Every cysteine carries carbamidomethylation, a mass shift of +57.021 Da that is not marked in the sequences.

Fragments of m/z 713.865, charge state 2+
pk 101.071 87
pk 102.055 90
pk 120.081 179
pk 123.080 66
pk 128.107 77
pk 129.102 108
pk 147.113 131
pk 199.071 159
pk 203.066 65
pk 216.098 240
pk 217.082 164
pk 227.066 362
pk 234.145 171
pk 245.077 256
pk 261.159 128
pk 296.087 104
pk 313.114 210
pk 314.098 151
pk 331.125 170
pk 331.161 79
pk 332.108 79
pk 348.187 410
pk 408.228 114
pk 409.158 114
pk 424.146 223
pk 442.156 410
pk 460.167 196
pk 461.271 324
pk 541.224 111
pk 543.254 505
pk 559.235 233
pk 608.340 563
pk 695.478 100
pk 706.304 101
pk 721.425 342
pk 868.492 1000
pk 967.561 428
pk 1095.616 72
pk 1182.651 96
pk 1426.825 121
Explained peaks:
147.11  y1 +K
234.15  y2 +S
348.19  y3 +N
461.27  y4 +L
608.34  y5 +F
721.43  y6 +L
868.49  y7 +F
967.56  y8 +V
1095.62  y9 +Q
1182.65  y10 +S
245.08  b2 +[+42.0106]-SD
332.11  b3 +S
460.17  b4 +Q
559.24  b5 +V
706.30  b6 +F
129.10  y1-H2O
331.16  y3-NH3
227.07  b2-H2O
314.10  b3-H2O
442.16  b4-H2O
541.22  b5-H2O
102.06  a1
217.08  a2
203.07  internal-DS
216.10  internal-SQ
261.16  internal-FL
313.11  internal-DSQ-H2O
331.13  internal-DSQ
408.23  internal-FLF
101.07  imm. Q
120.08  imm. F
ID: [+42.0106]-SDSQVFLFLNSK
Assignment confidence: good
Close rivals: none close
Modified residues: acetylation on the N-terminus
Molecular formula: C65H99N15O21
Calculated mass: 1425.7140 Da
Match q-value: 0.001
Order not shown by the fragments: S1-D2

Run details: Source species: Nicotiana benthamiana. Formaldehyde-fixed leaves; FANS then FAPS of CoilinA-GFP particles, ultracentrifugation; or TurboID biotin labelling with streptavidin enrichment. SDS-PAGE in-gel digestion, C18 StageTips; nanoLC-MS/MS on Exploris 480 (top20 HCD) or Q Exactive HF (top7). The sample: material: leaf; extract: streptavidin-enriched biotinylated proteins; treatment: biotin labelling; method: Q Exactive HF, top7; pooled peak list. Proteins were subjected to digestion with trypsin. Peaks come from MaxQuant's processed lists, in which most multiply charged fragments are given as 1+.